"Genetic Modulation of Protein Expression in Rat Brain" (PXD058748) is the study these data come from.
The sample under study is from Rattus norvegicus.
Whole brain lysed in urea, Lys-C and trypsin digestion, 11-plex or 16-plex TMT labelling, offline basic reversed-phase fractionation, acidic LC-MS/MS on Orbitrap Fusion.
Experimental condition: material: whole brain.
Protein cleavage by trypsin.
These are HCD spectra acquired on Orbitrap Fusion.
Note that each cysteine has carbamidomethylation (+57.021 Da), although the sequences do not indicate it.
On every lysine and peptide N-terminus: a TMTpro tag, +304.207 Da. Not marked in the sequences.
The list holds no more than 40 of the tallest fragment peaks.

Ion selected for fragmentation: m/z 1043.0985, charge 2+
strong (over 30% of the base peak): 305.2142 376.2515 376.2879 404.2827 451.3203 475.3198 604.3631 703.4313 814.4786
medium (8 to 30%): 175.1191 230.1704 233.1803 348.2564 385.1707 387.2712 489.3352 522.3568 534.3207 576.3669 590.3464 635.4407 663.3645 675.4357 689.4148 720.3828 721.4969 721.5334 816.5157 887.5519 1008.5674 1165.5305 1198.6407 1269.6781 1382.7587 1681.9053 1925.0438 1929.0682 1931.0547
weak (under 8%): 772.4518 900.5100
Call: VAEVIAPTADGAAVELVR
Confidence: firm
Formula: C86[13C]7H158N22[15N]2O29
Intensity explained: 65%
Backbone bonds with an ion: 9 of 17
Protein: RIMS binding protein 2 (Rimbp2, D4A2L1)
Residues: 557-574
Species: Rattus norvegicus
Precursor neutral mass: 2084.182 Da
Labelled peaks: 814.4786 = y8, 604.3631 = b3, 404.2827 = b1, 703.4313 = b4, 305.2142 = intact tag, 475.3198 = b2, 376.2879 = a1, 816.5157 = b5, 1198.6407 = y12, 175.1191 = y1, 387.2712 = y3, 1382.7587 = y14, 1681.9053 = y17, 887.5519 = b6, 675.4357 = a4, 576.3669 = a3, 1269.6781 = y13, 385.1707 = PTAD internal